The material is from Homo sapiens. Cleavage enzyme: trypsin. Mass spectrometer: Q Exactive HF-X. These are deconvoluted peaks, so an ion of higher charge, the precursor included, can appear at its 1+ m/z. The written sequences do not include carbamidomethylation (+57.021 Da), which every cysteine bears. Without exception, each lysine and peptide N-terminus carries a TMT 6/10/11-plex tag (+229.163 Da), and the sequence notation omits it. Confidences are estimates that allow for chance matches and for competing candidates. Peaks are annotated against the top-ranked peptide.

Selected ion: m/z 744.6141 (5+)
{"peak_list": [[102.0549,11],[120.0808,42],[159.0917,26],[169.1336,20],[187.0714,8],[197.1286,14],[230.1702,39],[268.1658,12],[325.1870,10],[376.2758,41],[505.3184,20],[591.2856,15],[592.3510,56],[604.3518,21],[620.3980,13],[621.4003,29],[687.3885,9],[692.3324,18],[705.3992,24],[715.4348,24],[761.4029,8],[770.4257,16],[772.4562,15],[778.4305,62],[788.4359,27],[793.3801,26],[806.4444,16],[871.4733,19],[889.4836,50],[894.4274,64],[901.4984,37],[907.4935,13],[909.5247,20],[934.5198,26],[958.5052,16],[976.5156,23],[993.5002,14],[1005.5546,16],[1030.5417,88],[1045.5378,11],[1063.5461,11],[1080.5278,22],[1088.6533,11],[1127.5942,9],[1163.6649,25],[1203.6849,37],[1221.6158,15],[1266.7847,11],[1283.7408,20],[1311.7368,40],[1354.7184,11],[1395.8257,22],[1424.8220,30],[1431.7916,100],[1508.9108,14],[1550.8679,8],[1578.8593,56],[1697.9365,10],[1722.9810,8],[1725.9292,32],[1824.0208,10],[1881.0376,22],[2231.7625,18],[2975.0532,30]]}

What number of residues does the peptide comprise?
It has 25 residues.

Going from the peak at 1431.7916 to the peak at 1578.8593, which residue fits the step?
The gap comes to 147.0677. The residue that fits is phenylalanine (F), residue mass 147.0684.

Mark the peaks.
1431.7916,b9
1578.8593,b10
120.0808,immonium F
376.2758,y1
230.1702,tag ion
1203.6849,b7
1725.9292,b11
1881.0376,y13
1395.8257,y8
909.5247,y6
1508.9108,y9
1266.7847,y7
1088.6533,b6
102.0549,immonium E
1824.0208,y12
1697.9365,a11
1550.8679,a10

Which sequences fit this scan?
VMKGVDDLDFFIGDEAIEKPTYATK
Probability correct: 0.99

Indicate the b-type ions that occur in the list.
b6, b7, b9, b10 and b11.

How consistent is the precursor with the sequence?
The error is -0.3 ppm, given a calculated m/z of 744.6143.

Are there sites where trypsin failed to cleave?
The number of missed sites is 1: after K3.

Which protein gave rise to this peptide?
Actin-related protein 3 (ACTR3, P61158), residues 51 to 75.